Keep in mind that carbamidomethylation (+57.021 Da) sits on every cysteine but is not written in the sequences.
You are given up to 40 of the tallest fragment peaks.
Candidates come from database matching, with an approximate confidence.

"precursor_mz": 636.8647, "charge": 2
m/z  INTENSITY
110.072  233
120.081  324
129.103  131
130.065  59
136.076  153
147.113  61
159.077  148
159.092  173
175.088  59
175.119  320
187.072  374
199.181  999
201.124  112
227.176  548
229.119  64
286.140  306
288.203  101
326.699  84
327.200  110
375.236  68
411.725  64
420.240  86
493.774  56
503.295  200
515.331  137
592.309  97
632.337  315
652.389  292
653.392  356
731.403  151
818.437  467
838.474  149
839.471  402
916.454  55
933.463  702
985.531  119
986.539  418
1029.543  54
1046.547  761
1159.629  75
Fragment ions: 199.181 a2 | 1046.547 y9 | 933.463 y8 | 227.176 b2 | 818.437 y7 | 175.119 y1 | 632.337 y5 | 503.295 y4 | 731.403 y6 | 201.124 internal-SL | 288.203 y2 | 1159.629 y10 | 375.236 y3 | 229.119 internal-LD
Proposed peptide: LLLDSVEQSLR
How sure: 0.99
Lower-ranked matches: none
Molecular formula: C55H97N15O19 | Theoretical neutral mass: 1271.7085 Da | Precursor mass error: +5.0 ppm | Cleavages seen: 10 of 10 | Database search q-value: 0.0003 | Source protein: glutamate dehydrogenase [NAD(P)(+)] (M513_07419, A0A085M3C7) | Residues: 81-91 | Taxon: Trichuris suis | Precursor neutral mass: 1271.715 Da

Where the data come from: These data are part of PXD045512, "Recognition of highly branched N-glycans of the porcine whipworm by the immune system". Taxonomy: Trichuris suis. Protease for the digest: trypsin. The instrument used was Q Exactive.